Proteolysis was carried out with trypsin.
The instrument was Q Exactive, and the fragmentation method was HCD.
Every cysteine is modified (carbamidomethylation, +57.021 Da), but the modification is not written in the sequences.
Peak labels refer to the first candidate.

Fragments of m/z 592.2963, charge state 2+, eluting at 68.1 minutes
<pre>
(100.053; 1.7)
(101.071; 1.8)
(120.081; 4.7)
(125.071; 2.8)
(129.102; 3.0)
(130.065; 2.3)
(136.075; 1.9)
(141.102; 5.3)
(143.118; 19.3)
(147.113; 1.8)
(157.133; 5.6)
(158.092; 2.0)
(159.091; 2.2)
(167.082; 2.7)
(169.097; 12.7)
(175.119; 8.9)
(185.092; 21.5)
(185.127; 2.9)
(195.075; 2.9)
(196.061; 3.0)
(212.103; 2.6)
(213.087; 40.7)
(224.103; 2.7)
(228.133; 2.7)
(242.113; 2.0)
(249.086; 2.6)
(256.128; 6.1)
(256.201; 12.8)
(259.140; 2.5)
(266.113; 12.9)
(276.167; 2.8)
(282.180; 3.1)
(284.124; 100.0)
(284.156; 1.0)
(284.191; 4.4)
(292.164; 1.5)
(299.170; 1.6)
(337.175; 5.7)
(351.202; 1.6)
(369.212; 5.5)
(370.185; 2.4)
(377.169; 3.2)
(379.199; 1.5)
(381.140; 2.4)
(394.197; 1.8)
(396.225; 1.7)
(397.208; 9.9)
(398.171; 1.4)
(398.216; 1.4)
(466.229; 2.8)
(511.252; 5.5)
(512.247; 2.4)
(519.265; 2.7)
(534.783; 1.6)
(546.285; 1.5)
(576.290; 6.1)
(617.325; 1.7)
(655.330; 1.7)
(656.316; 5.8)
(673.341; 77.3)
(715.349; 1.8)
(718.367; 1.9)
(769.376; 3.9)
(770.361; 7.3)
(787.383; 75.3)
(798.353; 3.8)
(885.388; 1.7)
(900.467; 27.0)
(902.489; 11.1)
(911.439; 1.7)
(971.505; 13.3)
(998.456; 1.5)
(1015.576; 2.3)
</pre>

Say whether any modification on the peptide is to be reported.
Modifications to report: none.

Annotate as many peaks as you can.
175.12: y1 +R
276.17: y2 +T
519.27: y4 +GW
576.29: y5 +G
673.34: y6 +P
337.18: y6²⁺
787.38: y7 +N
394.20: y7²⁺
900.47: y8 +I
971.51: y9 +A
534.78: y10²⁺ +P
213.09: b2 +DP
284.12: b3 +A
397.21: b4 +I
511.25: b5 +N
158.09: y1-NH3
259.14: y2-NH3
655.33: y6-H2O
656.32: y6-NH3
769.38: y7-H2O
770.36: y7-NH3
195.08: b2-H2O
266.11: b3-H2O
379.20: b4-H2O
185.09: a2
256.13: a3
369.21: a4
141.10: internal-PA-CO
157.13: internal-AI-CO
169.10: internal-PA
185.13: internal-AI
212.10: internal-NP
228.13: internal-IN
282.18: internal-PAI
299.17: internal-AIN
396.23: internal-PAIN
159.09: imm(W)

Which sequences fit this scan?
DPAINPGGWTR
Conf.: high, 99%

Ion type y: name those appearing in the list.
y1, y2, y4, y5, y6, y7, y8, y9 and y10.

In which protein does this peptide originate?
Uncharacterized protein (D9Q98_002461, A0A9D4TTV4), residues 58 to 68; the same sequence is also encoded elsewhere (other genes: 4).